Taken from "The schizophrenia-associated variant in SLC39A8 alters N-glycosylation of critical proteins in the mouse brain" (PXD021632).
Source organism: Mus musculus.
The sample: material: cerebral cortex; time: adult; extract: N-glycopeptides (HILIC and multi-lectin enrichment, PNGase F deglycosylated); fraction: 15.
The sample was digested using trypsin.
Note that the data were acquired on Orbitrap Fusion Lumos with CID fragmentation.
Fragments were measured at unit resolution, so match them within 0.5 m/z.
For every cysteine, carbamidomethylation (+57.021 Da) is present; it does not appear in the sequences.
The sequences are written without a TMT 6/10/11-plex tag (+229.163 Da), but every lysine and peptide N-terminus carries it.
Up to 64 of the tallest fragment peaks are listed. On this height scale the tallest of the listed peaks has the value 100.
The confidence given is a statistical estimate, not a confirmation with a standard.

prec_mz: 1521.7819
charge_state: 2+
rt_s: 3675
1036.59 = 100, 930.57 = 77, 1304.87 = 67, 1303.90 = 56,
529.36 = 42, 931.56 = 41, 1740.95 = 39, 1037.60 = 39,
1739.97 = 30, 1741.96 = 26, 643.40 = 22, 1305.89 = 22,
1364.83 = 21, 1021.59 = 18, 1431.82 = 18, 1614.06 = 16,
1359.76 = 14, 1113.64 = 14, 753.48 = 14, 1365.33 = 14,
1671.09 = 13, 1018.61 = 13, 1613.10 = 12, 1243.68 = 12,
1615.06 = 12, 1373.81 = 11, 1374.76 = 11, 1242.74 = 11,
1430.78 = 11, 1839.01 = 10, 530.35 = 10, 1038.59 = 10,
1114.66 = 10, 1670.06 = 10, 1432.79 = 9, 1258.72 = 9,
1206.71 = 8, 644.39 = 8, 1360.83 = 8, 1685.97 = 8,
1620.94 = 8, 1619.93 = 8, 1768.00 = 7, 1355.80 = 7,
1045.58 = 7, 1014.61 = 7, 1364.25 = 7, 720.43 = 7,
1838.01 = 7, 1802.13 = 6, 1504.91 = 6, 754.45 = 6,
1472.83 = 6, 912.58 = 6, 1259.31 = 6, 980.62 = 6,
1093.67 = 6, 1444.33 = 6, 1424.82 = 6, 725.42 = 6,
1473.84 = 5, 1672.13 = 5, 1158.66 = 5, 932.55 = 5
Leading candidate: SSWWTHVEMGPPDPILGVTEAFK
Confidence: very likely, 90%
Molecular formula: C136[13C]8H214N30[15N]2O38S | Theoretical neutral mass: 3041.5727 Da | Intensity explained: 24% | Cleavages seen: 9 of 22 | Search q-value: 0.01 | Organism: Mus musculus | Neutral mass: 3041.549 Da | Termini: one end was not made by the enzyme | Order not shown by the fragments: S1-H6, P11-D13, G17-K23
Fragment matches: 980.62 y7; 1093.67 y8; 1206.71 y9; 1303.90 y10; 1613.10 y13; 1670.06 y14; 1014.61 b6; 1113.64 b7; 1242.74 b8; 1373.81 b9; 1430.78 b10; 1739.97 b13; 1355.80 b9-18; 1114.66 b7 M+1; 1374.76 b9 M+1; 1740.95 b13 M+1